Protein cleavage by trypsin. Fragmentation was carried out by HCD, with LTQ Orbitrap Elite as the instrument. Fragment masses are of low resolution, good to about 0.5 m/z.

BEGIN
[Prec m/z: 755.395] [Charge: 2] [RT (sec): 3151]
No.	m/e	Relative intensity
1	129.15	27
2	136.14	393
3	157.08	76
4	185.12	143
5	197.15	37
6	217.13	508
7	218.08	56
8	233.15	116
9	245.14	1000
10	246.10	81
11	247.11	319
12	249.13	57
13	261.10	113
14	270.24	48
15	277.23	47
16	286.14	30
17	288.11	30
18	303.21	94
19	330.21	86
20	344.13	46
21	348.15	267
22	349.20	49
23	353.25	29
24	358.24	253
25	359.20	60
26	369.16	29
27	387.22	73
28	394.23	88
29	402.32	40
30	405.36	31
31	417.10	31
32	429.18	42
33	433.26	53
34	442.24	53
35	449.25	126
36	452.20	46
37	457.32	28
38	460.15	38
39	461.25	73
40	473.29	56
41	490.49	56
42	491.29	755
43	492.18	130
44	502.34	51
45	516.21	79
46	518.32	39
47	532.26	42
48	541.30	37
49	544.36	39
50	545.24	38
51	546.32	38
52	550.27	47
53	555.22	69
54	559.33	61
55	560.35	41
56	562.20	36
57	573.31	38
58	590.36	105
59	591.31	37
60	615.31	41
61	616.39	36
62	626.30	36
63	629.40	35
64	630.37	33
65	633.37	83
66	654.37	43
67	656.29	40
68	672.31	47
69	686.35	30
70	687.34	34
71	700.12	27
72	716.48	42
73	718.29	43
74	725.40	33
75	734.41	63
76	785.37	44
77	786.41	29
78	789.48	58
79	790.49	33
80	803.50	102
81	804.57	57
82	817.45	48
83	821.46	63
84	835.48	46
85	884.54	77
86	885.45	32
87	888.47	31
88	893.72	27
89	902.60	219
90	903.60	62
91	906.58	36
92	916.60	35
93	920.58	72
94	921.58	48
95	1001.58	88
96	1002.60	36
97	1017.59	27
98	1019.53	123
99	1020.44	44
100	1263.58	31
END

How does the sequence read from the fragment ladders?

At charge 2+, a precursor m/z of 755.395 gives a neutral mass of 1508.775 Da.

y series, reading in from the C-terminus, initial value water plus a proton (19.018):
y2 247.11: +228.09 = possibly D + L/I, or E + V, or M + P, or N + N
y3 394.23: +147.12 = F
y4 491.29: +97.06 = P
y5 590.36: +99.07 = V
Gap between the last y ion and the whole peptide (MH+): 919.42 = an open gap

b ladder as read from the N-terminus, with a proton (1.007) as the base:
b2 185.12: +184.11 = possibly A + L/I, or P + S
b3 348.15: +163.03 = Y
b4 461.25: +113.10 = L/I
b5 518.32: +57.07 = G
b6 633.37: +115.05 = D
b7 734.41: +101.04 = T
b8 821.46: +87.05 = S
b9 920.58: +99.12 = V
b10 1019.53: +98.95 = V
b12 1263.58: +244.05 = possibly D + E, or F + P, or L/I + M, or M(+15.99) + P
Delta mass, final b ion to full peptide (MH+ minus water): 228.19 = possibly D + L/I, or E + V, or M + P, or N + N

The steps fix <gap 184.11>YLGDTSVVPF<gap 228.09>, where a mass stands for residues that they leave open. L stands for leucine or isoleucine, which have the same mass.

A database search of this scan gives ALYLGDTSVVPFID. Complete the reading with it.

AL weighs 184.121, for the gap of 184.11.
ID weighs 228.111, for the gap of 228.09.
The whole peptide comes to 1508.776 Da, against 1508.775 measured.

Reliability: 99%
Assignments: immonium Y (136.14) | a2 (157.08) | b2 (185.12) | y2 (247.11) | b3-H2O (330.21) | b3 (348.15) | y3 (394.23) | a4 (433.26) | b4 (461.25) | y4-H2O (473.29) | y4 (491.29) | y4 iso1 (492.18) | b5 (518.32) | y5 (590.36) | y5 iso1 (591.31) | b6-H2O (615.31) | b6 (633.37) | b7 (734.41) | b8-H2O (803.50) | b8-H2O iso1 (804.57) | b8 (821.46) | b9-H2O (902.60) | b9-H2O iso1 (903.60) | b9 (920.58) | b9 iso1 (921.58) | b10-H2O (1001.58) | b10-H2O iso1 (1002.60) | b10 (1019.53) | b10 iso1 (1020.44) | b12 (1263.58)